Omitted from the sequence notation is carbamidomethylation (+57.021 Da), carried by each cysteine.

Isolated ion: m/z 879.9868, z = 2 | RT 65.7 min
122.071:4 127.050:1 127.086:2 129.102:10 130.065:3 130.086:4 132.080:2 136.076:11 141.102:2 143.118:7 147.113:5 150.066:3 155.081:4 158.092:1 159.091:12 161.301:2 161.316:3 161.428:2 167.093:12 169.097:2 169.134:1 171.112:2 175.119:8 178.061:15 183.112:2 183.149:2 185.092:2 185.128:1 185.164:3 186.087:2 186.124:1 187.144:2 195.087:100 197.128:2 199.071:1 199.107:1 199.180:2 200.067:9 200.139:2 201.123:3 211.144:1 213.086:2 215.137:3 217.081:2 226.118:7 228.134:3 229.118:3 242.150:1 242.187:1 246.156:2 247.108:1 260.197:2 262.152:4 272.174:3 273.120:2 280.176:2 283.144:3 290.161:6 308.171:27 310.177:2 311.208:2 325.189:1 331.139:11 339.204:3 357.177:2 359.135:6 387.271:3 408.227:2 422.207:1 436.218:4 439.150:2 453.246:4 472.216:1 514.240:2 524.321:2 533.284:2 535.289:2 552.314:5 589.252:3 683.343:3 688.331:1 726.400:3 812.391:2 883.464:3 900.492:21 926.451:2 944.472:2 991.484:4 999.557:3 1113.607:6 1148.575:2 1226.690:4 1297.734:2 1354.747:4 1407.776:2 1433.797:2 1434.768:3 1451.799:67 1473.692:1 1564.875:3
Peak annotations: 175.12 -> y1, 387.27 -> y3, 900.49 -> y7, 999.56 -> y8, 1113.61 -> y9, 1226.69 -> y10, 1297.73 -> y11, 1354.75 -> y12, 1451.80 -> y13, 726.40 -> y13^2, 1564.88 -> y14, 195.09 -> b2, 308.17 -> b3, 533.28 -> b6, 158.09 -> y1-NH3, 883.46 -> y7-NH3, 1433.80 -> y13-H2O, 1434.77 -> y13-NH3, 290.16 -> b3-H2O, 167.09 -> a2, 280.18 -> a3, 127.09 -> PG-CO internal, 155.08 -> PG internal, 169.13 -> VP-CO internal, 183.15 -> IP-CO internal, 185.13 -> AL internal, 197.13 -> VP internal, 200.14 -> LN-CO internal, 211.14 -> IP internal, 226.12 -> PGA internal, 228.13 -> LN internal, 242.15 -> GAL internal, 339.20 -> IPGA internal, 453.25 -> PGALN internal, 552.31 -> PGALNV internal, 159.09 -> W immonium
Call: GHIPGALNVPWTELVR, 99%
Modifications: none
Elemental formula: C81H127N23O21
Calculated mass: 1757.9577 Da
Share of listed intensity explained: 63%
Backbone bonds with an ion: 10 of 15
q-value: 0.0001
Protein: 3-mercaptopyruvate sulfurtransferase (sseA, P58388)
Location: 194-209
Order not fixed by the main ion series: G1-H2, P10-E13, L14-V15

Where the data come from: Sampled organism(s): Escherichia coli. Proteins were proteolysed with trypsin. How were the spectra acquired? On Q Exactive, using HCD.